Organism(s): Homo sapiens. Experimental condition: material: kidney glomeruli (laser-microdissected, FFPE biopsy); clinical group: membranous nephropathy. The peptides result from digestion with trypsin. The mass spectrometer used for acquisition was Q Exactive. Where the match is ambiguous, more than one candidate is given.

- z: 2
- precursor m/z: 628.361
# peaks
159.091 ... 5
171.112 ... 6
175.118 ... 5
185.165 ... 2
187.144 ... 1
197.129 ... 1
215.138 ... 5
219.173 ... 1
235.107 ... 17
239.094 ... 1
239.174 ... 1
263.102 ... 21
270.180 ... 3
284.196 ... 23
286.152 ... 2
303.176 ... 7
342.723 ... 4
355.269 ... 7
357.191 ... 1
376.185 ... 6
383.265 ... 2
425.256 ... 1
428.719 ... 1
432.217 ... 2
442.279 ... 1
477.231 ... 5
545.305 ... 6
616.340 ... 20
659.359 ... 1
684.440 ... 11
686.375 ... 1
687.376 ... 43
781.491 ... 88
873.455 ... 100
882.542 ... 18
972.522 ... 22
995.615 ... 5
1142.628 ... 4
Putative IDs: {"LGLVWAALQ[Deamidated]GAR": "secure, 99%"}
Formula: C58H94N16O15
Calculated mass: 1254.7085 Da
Intensity explained: 57%
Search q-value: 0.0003
From protein: Laminin subunit alpha-5 (LAMA5, O15230)
Residues: 2583-2594
Taxon: Homo sapiens
Fragment annotation: immonium W = 159.091; b2+ = 171.112; y1+ = 175.118; GLV internal = 270.180; b3+ = 284.196; y3-NH3+ = 286.152; y3+ = 303.176; a4+ = 355.269; VWA internal = 357.191; b4+ = 383.265; y8-NH3++ = 428.719; y4+ = 432.217; y5+ = 545.305; y6+ = 616.340; y7+ = 687.376; y8+ = 873.455; y9+ = 972.522; y11+ = 1142.628